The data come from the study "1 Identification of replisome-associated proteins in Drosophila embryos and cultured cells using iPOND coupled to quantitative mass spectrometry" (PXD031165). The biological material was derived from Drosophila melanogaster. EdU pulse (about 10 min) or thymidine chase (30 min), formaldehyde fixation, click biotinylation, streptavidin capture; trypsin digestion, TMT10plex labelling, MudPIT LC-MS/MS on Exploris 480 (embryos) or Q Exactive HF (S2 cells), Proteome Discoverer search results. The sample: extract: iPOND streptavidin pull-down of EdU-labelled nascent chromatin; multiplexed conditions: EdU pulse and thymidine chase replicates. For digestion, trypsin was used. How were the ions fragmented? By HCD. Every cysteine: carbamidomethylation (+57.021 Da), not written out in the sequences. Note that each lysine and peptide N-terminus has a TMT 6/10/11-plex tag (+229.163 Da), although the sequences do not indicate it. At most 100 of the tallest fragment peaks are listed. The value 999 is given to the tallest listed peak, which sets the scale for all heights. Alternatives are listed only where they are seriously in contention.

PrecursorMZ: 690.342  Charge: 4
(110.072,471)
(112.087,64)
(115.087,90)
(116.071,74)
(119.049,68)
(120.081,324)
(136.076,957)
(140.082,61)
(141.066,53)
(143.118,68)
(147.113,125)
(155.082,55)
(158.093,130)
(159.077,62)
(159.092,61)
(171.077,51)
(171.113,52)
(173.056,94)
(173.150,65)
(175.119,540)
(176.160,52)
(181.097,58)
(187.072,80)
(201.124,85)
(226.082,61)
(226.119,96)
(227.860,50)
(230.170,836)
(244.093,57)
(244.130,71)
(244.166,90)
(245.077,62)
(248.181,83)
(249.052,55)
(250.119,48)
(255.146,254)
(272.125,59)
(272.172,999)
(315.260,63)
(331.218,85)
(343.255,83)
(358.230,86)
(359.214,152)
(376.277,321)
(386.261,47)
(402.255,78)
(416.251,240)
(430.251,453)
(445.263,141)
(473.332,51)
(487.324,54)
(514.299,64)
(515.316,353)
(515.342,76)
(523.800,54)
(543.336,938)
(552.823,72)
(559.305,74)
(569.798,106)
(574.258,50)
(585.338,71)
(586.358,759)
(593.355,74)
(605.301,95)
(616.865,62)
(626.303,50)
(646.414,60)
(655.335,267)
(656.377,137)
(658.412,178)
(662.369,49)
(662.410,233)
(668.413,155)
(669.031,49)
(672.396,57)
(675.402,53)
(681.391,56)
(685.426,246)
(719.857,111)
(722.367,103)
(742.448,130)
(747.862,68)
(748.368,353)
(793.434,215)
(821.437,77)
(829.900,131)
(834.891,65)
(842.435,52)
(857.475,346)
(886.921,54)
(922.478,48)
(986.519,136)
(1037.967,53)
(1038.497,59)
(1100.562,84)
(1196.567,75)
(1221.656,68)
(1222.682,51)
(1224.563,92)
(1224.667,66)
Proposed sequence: WVAVGDENYGEGSSREHAALEPR 99%
Modified residues: only the fixed ones
Elemental formula: C116[13C]4H181N34[15N]O40
Bond coverage: 18 of 22
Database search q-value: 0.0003
Neutral mass: 2757.339 Da
What each peak is: y1 at 175.119 | y2 at 272.172 | y4 at 514.299 | y5 at 585.338 | y6 at 656.377 | y7 at 793.434 | y8 at 922.478 | y12++ at 655.335 | y13++ at 719.857 | y14++ at 748.368 | y15++ at 829.900 | y16++ at 886.921 | b1 at 416.251 | b2 at 515.316 | b3 at 586.358 | b4 at 685.426 | b5 at 742.448 | b6 at 857.475 | b7 at 986.519 | b8 at 1100.562 | y1-NH3 at 158.093 | y2-NH3 at 255.146 | a2 at 487.324 | internal-VA-CO at 143.118 | internal-GE-CO at 159.077 | internal-VA at 171.113 | internal-GD at 173.056 | internal-GE at 187.072 | internal-EN-H2O at 226.082 | internal-EN at 244.093 | internal-DE at 245.077 | internal-VGD at 272.125 | imm. H at 110.072 | imm. R-NH3 at 112.087 | imm. Y at 136.076 | imm. W at 159.092 | cleaved tag at 230.170